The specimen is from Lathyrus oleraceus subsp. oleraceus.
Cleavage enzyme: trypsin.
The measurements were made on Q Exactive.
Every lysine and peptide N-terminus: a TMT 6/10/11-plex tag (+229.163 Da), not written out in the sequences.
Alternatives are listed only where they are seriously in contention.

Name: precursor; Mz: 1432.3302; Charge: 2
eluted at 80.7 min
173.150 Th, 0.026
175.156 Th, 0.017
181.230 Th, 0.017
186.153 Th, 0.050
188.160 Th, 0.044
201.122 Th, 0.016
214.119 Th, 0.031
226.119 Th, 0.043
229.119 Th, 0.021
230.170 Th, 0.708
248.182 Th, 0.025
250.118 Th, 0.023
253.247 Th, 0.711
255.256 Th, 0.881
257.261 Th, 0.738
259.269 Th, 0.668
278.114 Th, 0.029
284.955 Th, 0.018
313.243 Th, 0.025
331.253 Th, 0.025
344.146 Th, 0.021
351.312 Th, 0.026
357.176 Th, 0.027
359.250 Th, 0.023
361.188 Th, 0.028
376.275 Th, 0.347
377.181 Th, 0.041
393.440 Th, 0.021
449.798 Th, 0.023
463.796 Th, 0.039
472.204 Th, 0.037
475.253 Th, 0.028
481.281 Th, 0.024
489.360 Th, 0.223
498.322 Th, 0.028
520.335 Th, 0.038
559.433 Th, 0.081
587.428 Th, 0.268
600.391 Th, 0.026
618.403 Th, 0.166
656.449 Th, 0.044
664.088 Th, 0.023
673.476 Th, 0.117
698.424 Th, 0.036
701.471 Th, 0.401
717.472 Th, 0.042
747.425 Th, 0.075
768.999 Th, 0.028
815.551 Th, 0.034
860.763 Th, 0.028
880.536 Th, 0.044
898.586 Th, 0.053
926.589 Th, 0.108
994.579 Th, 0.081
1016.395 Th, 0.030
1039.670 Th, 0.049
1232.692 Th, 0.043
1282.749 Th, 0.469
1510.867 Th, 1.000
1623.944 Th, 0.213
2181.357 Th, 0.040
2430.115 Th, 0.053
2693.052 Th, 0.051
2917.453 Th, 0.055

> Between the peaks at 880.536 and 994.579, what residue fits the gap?
That is a gap of 114.043, so it matches asparagine (N) (residue mass 114.043).

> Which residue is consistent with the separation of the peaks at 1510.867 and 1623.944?
Difference 113.077, in line with leucine or isoleucine (L/I) (residue mass 113.084).

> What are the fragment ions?
376.275 is y1; 489.360 is y2; 618.403 is y3; 717.472 is y4; 880.536 is y5; 994.579 is y6; 587.428 is b1; 701.471 is b2; 926.589 is b4; 1039.670 is b5; 1282.749 is b7; 1510.867 is b9; 1623.944 is b10; 359.250 is y1-NH3; 600.391 is y3-H2O; 747.425 is b9-NH3++; 559.433 is a1; 673.476 is a2; 898.586 is a4; 201.122 is int DL-CO; 214.119 is int VN; 226.119 is int PQ; 229.119 is int DL; 250.118 is int NY-CO; 278.114 is int NY; 344.146 is int DLD; 357.176 is int LQD; 361.188 is int FVN; 377.181 is int VNY; 472.204 is int QDLD; 475.253 is int DIFV; 230.170 is cleaved tag

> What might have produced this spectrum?
KNPQLQDLDIFVNYVEIK - almost certain

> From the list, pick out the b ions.
b1, b2, b4, b5, b7, b9 and b10.